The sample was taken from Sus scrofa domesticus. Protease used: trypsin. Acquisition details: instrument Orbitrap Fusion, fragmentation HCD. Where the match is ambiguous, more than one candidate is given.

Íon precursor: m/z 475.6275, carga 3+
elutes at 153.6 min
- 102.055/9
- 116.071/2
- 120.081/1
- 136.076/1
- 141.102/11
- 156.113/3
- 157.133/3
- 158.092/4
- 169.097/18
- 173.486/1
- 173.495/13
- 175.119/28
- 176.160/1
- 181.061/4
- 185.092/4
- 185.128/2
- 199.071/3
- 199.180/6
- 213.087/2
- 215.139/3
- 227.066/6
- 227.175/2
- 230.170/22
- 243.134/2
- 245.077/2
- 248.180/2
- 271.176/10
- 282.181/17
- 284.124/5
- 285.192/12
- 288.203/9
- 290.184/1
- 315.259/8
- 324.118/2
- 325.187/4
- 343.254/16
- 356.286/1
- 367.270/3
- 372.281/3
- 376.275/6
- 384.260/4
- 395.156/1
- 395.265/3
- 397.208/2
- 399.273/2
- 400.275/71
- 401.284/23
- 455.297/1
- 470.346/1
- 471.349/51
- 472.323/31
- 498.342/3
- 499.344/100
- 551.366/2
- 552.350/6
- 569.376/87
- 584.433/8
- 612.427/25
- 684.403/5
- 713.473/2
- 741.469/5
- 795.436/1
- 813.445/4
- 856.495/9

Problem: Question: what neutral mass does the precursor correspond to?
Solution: M = (m/z − 1.00728) × 3 = 1423.861 Da.

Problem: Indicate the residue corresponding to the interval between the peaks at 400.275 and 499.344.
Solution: The observed gap, 99.069, agrees with the residue mass of valine (V), 99.068.

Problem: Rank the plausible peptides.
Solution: (+229.16)-LGVIEDPALIR
Estimated probability: 99%

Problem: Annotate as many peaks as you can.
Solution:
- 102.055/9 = imm E
- 116.071/2 = ?
- 120.081/1 = ?
- 136.076/1 = ?
- 141.102/11 = int PA-CO
- 156.113/3 = ?
- 157.133/3 = int AL-CO
- 158.092/4 = y1-NH3
- 169.097/18 = int PA
- 173.486/1 = ?
- 173.495/13 = ?
- 175.119/28 = y1
- 176.160/1 = ?
- 181.061/4 = ?
- 185.092/4 = int DP-CO
- 185.128/2 = int AL
- 199.071/3 = ?
- 199.180/6 = int LI-CO
- 213.087/2 = int DP
- 215.139/3 = int IE-CO
- 227.066/6 = int ED-H2O
- 227.175/2 = int LI
- 230.170/22 = whole tag
- 243.134/2 = int IE
- 245.077/2 = int ED
- 248.180/2 = ?
- 271.176/10 = y2-NH3
- 282.181/17 = int PAL
- 284.124/5 = int DPA
- 285.192/12 = y5 2+
- 288.203/9 = y2
- 290.184/1 = ?
- 315.259/8 = a1
- 324.118/2 = ?
- 325.187/4 = ?
- 343.254/16 = b1
- 356.286/1 = ?
- 367.270/3 = ?
- 372.281/3 = a2
- 376.275/6 = ?
- 384.260/4 = y3-NH3
- 395.156/1 = ?
- 395.265/3 = int PALI
- 397.208/2 = int DPAL
- 399.273/2 = ?
- 400.275/71 = b2
- 401.284/23 = y3
- 455.297/1 = y4-NH3
- 470.346/1 = ?
- 471.349/51 = a3
- 472.323/31 = y4
- 498.342/3 = ?
- 499.344/100 = b3
- 551.366/2 = ?
- 552.350/6 = y5-NH3
- 569.376/87 = y5
- 584.433/8 = a4
- 612.427/25 = b4
- 684.403/5 = y6
- 713.473/2 = a5
- 741.469/5 = b5
- 795.436/1 = y7-H2O
- 813.445/4 = y7
- 856.495/9 = b6

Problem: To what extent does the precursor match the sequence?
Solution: The error is +0.4 ppm relative to the theoretical m/z of 475.6273.

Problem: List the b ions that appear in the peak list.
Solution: b1, b2, b3, b4, b5 and b6.

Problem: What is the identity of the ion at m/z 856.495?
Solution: m/z 856.495 is labelled b6, which refers to the first 6 residues (LGVIED), charge 1+.